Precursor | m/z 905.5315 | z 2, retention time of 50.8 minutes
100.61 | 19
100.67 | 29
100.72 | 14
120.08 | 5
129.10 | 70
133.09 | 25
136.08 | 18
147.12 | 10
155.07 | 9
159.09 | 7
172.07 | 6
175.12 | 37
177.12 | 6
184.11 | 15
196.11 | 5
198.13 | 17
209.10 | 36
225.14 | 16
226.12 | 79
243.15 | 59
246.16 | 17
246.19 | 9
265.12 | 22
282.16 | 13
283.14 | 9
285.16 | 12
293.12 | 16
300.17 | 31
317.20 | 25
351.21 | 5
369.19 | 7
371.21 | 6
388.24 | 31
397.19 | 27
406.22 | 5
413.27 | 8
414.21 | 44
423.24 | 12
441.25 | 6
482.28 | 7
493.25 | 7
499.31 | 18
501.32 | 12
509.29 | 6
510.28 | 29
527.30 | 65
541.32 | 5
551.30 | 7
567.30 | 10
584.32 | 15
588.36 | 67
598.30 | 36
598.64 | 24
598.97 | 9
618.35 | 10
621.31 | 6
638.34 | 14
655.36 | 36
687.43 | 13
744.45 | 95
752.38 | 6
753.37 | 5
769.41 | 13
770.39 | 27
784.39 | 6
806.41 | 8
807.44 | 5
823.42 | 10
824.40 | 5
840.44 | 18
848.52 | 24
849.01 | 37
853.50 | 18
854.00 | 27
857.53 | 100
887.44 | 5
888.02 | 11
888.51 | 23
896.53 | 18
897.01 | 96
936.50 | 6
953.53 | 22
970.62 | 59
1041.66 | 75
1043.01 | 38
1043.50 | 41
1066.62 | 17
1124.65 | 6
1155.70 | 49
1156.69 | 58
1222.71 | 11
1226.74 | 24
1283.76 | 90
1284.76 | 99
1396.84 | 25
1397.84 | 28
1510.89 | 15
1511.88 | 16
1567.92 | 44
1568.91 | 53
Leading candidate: NKGNLGANAILGVSIAAAR
Estimated confidence: firm, 99%
Elemental formula: C77H136N26O24 | Calculated mass: 1809.0221 Da | Mass error: +14.6 ppm | Share of listed intensity explained: 69% | Bond coverage: 18 of 18 | Protein match: Enolase (eno, A0A1D2K5L8) | Measured neutral mass: 1809.048 Da | Order not fixed by the main ion series: none
Peak assignments: 172.07: int. GN; 175.12: y(1); 225.14: b(2)-H2O; 226.12: b(2)-NH3; 243.15: b(2); 246.16: y(2); 282.16: b(3)-H2O; 283.14: b(3)-NH3; 285.16: int. GNL; 300.17: b(3); 317.20: y(3); 371.21: y(4)-NH3; 388.24: y(4); 397.19: b(4)-NH3; 414.21: b(4); 499.31: a(5); 501.32: y(5); 509.29: b(5)-H2O; 510.28: b(5)-NH3; 527.30: b(5); 567.30: b(6)-NH3; 584.32: b(6); 588.36: y(6); 638.34: b(7)-NH3; 655.36: b(7); 687.43: y(7); 744.45: y(8); 752.38: b(8)-NH3; 769.41: b(8); 823.42: b(9)-NH3; 840.44: b(9); 848.52: y(18)++; 849.01: y(18)++ M+1; 857.53: y(9); 896.53: prec-H2O++; 897.01: prec-NH3++; 936.50: b(10)-NH3; 953.53: b(10); 970.62: y(10); 1041.66: y(11); 1066.62: b(11); 1155.70: y(12); 1222.71: b(13); 1226.74: y(13); 1283.76: y(14); 1284.76: y(14) M+1; 1396.84: y(15); 1397.84: y(15) M+1; 1510.89: y(16); 1511.88: y(16) M+1; 1567.92: y(17); 1568.91: y(17) M+1

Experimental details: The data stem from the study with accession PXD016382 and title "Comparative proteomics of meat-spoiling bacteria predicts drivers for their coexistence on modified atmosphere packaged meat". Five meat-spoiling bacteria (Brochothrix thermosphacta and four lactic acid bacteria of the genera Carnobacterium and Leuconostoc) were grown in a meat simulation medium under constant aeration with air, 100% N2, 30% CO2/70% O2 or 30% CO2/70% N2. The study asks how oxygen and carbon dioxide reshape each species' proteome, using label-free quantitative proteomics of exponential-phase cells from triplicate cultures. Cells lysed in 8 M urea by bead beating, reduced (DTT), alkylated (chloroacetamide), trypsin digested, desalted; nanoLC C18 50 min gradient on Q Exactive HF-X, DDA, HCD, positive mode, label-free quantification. Recorded for this sample: material: bacterial cells; medium: meat simulation medium; time: exponential growth phase. Digested with trypsin. Note that the data were acquired on Q Exactive HF-X with HCD fragmentation.